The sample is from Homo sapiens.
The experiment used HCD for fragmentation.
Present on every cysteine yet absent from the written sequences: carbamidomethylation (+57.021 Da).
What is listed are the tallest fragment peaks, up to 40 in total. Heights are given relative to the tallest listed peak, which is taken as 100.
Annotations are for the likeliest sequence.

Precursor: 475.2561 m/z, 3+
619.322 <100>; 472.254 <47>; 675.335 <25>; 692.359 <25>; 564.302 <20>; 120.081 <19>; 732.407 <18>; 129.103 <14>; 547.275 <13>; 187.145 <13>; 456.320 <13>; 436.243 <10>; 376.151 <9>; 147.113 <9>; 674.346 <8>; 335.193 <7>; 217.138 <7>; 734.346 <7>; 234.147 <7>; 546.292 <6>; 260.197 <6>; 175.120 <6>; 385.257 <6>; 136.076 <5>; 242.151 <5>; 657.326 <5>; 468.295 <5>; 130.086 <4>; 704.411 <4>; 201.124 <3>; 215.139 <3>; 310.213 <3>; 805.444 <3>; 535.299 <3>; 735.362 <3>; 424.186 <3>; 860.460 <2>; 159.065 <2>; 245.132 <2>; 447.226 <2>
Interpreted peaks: 147.113 = y1, 234.147 = y2, 335.193 = y3, 436.243 = y4, 564.302 = y5, 692.359 = y6, 805.444 = y7, 472.254 = b4, 619.322 = b5, 732.407 = b6, 860.460 = b7, 129.103 = y1-H2O, 130.086 = y1-NH3, 546.292 = y5-H2O, 547.275 = y5-NH3, 674.346 = y6-H2O, 675.335 = y6-NH3, 704.411 = a6, 201.124 = internal IS, 242.151 = internal LQ, 120.081 = imm. F
Likeliest peptide: RISDFLQQTTSK
Estimated confidence: confident
Mods: none | Chemical formula: C61H102N18O21 | Error: -0.2 ppm | Backbone bonds with an ion: 8 of 11 | Protein's organism: Homo sapiens